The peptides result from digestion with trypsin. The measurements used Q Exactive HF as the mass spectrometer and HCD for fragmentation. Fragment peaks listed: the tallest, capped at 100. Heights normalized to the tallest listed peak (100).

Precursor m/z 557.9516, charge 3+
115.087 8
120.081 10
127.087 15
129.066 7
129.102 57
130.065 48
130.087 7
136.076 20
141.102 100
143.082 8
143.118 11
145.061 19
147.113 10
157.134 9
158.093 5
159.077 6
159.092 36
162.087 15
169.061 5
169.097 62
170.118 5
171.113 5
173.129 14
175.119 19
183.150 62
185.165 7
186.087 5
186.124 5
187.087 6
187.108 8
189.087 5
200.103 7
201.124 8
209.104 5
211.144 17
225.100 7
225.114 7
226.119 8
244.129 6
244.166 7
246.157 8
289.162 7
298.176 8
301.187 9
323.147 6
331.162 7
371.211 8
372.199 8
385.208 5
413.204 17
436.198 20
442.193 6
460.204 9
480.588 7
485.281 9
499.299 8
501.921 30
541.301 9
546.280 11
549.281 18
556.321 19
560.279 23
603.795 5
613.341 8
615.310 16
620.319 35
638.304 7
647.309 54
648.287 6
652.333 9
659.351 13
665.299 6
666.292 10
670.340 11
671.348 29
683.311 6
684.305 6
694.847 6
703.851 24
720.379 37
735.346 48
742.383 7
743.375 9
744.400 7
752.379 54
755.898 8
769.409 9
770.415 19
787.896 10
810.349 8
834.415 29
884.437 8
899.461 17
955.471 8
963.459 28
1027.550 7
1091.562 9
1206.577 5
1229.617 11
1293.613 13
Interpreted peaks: 175.119 [y1], 289.162 [y2], 436.198 [y3], 549.281 [y4], 620.319 [y5], 735.346 [y6], 834.415 [y7], 963.459 [y8], 1091.562 [y9], 546.280 [y9++], 1206.577 [y10], 603.795 [y10++], 1293.613 [y11], 647.309 [y11++], 703.851 [y12++], 752.379 [y13++], 501.921 [y13+++], 787.896 [y14++], 169.097 [b2], 158.093 [y1-NH3], 372.199 [y3-CH4SO], 485.281 [y4-CH4SO], 556.321 [y5-CH4SO], 671.348 [y6-CH4SO], 770.415 [y7-CH4SO], 899.461 [y8-CH4SO], 1027.550 [y9-CH4SO], 1229.617 [y11-CH4SO], 615.310 [y11-CH4SO++], 638.304 [y11-H2O++], 694.847 [y12-H2O++], 720.379 [y13-CH4SO++], 743.375 [y13-H2O++], 755.898 [y14-CH4SO++], 141.102 [a2], 298.176 [int. PIS], 331.162 [int. SDK], 413.204 [int. PISD], 460.204 [int. SDKE], 541.301 [int. PISDK], 670.340 [int. PISDKE]
Ranked matches:
1. PAPISDKEVDAIM[Oxidation]NR | confident, 99%
Mods: oxidation on M13; Share of listed intensity explained: 56%; Observed mass: 1670.833 Da